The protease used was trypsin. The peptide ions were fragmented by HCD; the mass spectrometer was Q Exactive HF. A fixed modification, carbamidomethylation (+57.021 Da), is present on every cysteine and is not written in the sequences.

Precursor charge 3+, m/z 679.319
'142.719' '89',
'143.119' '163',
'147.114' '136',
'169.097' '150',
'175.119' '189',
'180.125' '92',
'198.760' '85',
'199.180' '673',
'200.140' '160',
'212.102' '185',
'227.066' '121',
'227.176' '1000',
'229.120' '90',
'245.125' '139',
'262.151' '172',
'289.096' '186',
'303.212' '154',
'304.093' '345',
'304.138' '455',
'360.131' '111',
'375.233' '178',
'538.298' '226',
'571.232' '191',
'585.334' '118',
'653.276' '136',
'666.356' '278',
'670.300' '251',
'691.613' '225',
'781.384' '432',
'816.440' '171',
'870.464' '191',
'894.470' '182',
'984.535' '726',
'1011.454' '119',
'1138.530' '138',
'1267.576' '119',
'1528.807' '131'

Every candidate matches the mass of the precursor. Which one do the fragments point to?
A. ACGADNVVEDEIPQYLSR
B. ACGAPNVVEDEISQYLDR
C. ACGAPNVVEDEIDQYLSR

C
Number of matched b and y ions: 8 for A, 9 for B and 13 for C.

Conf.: 99%
Peak identities:
- y1, 175.12
- y2-NH3, 245.13
- y2, 262.15
- b3, 289.10
- b4, 360.13
- y3, 375.23
- y4, 538.30
- b6, 571.23
- b7-NH3, 653.28
- y5, 666.36
- b7, 670.30
- y6, 781.38
- y7, 894.47
- y9, 1138.53
- y10, 1267.58